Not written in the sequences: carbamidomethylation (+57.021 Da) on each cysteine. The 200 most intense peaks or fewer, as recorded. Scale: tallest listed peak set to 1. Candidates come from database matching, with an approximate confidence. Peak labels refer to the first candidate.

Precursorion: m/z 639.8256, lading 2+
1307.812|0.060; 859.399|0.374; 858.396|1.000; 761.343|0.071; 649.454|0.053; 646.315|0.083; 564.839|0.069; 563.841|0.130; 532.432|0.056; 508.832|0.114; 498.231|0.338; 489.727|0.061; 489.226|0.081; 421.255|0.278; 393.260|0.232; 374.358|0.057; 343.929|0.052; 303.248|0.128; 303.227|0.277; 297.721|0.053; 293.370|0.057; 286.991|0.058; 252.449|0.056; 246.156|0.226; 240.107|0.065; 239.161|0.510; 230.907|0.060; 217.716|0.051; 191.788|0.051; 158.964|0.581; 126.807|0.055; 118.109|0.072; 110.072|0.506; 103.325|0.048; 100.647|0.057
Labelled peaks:
246.156 y2 +AR
646.315 y6
761.343 y7 +D
858.396 y8 +P
498.231 y9++ +H
421.255 b4
489.226 y9-H2O++
393.260 a4
110.072 imm H
489.727 y9-H2O++ 13C
859.399 y8 13C
Leading candidate: LGIHPDEAAEAR (prob. 90%)
Modifications: none
Molecular formula: C54H87N17O19
Error: +0.2 ppm
Explained intensity: 54%
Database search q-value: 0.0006
Species: Synechocystis sp.
Observed mass: 1277.637 Da

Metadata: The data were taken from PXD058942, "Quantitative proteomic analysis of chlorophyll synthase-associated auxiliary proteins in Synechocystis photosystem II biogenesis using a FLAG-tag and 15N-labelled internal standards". Organism: Synechocystis sp. PCC 6803. Sample details: strain: FLAG-ChlG/ΔchlG/ΔhliC; genotype: FLAG-tagged ChlG, chlG deletion, hliC knockout; material: thylakoid membranes; treatment: high light (300 µmol photons m-2 s-1); time: 2 h high light; medium: BG11; extract: anti-FLAG pulldown of FLAG-ChlG complexes. The protease used was trypsin. Measured on Q Exactive HF.